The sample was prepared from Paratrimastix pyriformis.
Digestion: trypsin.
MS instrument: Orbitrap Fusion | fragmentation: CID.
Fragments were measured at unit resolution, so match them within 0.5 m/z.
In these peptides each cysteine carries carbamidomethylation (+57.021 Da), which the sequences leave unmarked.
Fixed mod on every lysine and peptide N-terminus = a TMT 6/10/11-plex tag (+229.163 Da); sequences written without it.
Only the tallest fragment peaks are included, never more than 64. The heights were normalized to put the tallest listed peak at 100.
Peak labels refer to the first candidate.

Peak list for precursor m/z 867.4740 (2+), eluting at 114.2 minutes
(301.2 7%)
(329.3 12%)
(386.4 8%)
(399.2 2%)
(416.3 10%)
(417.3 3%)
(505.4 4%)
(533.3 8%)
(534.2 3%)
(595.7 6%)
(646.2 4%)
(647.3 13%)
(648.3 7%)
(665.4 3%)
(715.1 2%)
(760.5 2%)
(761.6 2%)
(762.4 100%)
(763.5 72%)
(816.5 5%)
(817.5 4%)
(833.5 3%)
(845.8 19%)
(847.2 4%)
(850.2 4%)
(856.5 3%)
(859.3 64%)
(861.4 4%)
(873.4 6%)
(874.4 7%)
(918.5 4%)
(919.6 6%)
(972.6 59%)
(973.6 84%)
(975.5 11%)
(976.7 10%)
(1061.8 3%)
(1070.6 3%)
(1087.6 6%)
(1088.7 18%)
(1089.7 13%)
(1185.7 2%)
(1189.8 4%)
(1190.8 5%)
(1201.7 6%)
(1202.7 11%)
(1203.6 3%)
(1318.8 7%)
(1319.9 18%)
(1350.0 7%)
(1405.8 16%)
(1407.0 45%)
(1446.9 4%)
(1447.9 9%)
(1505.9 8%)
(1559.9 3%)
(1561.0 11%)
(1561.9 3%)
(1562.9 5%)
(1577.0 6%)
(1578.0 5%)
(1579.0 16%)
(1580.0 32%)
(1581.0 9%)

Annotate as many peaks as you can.
m/z 416.3: y3 +QLR
m/z 646.2: y5 +TE
m/z 816.5: y7 +GL
m/z 873.4: y8 +G
m/z 972.6: y9 +V
m/z 1087.6: y10 +D
m/z 1201.7: y11 +N
m/z 1405.8: y13 +GF
m/z 329.3: b1 +V
m/z 386.4: b2 +G
m/z 533.3: b3 +F
m/z 647.3: b4 +N
m/z 762.4: b5 +D
m/z 861.4: b6 +V
m/z 918.5: b7 +G
m/z 975.5: b8 +G
m/z 1088.7: b9 +L
m/z 1189.8: b10 +T
m/z 1318.8: b11 +E
m/z 1446.9: b12 +Q
m/z 1559.9: b13 +L
m/z 399.2: y3-NH3
m/z 856.5: y8-NH3
m/z 301.2: a1
m/z 505.4: a3
m/z 833.5: a6
m/z 417.3: y3 isotope
m/z 534.2: b3 isotope
m/z 648.3: b4 isotope
m/z 817.5: y7 isotope
m/z 1089.7: b9 isotope

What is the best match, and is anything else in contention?
VGFNDVGGLTEQLR
How sure: confident